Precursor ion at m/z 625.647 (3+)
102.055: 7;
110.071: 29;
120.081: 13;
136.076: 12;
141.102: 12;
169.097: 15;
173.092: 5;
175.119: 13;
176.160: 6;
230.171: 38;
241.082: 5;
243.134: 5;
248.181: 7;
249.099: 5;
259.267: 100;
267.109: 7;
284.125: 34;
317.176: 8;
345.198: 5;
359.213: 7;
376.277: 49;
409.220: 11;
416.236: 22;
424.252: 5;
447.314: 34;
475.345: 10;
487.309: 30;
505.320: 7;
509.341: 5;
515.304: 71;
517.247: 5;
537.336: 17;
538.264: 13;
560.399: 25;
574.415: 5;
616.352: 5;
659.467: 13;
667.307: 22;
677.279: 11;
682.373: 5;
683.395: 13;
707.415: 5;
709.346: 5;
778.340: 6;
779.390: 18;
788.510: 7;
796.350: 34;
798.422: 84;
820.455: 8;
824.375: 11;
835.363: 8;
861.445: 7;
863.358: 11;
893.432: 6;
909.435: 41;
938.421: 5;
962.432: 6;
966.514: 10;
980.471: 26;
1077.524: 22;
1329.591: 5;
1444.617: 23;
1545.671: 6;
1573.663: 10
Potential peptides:
  (tmt)-EGVPADPALEEESFR	almost certain
Modifications: a TMT 6/10/11-plex tag on the N-terminus
Elemental formula: C79[13C]4H128N19[15N]O29
Monoisotopic mass: 1873.9261 Da
Explained intensity: 51%
Backbone bonds with an ion: 12 of 14
Residues whose order the peaks leave open: P4-A5, S13-F14
Annotated peaks:
y1	175.12
y3	409.22
y4	538.26
y5	667.31
y6	796.35
y7	909.44
y8	980.47
y9	1077.52
b1	359.21
b2	416.24
b3	515.30
b5	683.40
b6	798.42
b8	966.51
y6-H2O	778.34
a3	487.31
PA-CO internal	141.10
PA internal	169.10
LE internal	243.13
PAD internal	284.13
imm E	102.06
imm F	120.08
intact tag	230.17

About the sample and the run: Organism: Bacillus subtilis PY79. Sample conditions: strain: PY79; material: mature spores; extract: high pH reversed-phase peptide fraction; fraction: 1. Protease: trypsin. Tandem mass spectra were obtained on Orbitrap Fusion.